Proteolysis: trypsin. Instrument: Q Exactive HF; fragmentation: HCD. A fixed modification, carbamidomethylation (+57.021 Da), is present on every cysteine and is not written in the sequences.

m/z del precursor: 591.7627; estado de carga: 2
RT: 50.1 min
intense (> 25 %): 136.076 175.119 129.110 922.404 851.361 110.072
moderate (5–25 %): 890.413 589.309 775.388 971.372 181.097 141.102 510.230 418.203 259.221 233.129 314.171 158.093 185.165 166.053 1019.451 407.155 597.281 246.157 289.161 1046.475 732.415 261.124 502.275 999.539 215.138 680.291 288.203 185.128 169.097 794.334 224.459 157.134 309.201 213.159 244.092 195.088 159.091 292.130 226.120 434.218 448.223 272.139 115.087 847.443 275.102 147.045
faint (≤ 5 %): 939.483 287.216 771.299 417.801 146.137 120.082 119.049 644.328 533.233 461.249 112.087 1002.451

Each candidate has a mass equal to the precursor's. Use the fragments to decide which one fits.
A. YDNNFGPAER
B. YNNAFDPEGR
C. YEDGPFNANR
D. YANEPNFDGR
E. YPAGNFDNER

YPAGNFDNER, option E.

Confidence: secure
Ions assigned:
m/z 175.12: y1
m/z 418.20: y3
m/z 533.23: y4
m/z 680.29: y5
m/z 794.33: y6
m/z 851.36: y7
m/z 922.40: y8
m/z 1019.45: y9
m/z 510.23: y9^2+
m/z 261.12: b2
m/z 158.09: y1-NH3
m/z 233.13: a2
m/z 141.10: PA-CO internal
m/z 169.10: PA internal
m/z 226.12: PAG internal
m/z 244.09: NE internal
m/z 112.09: imm. R-NH3
m/z 120.08: imm. F
m/z 136.08: imm. Y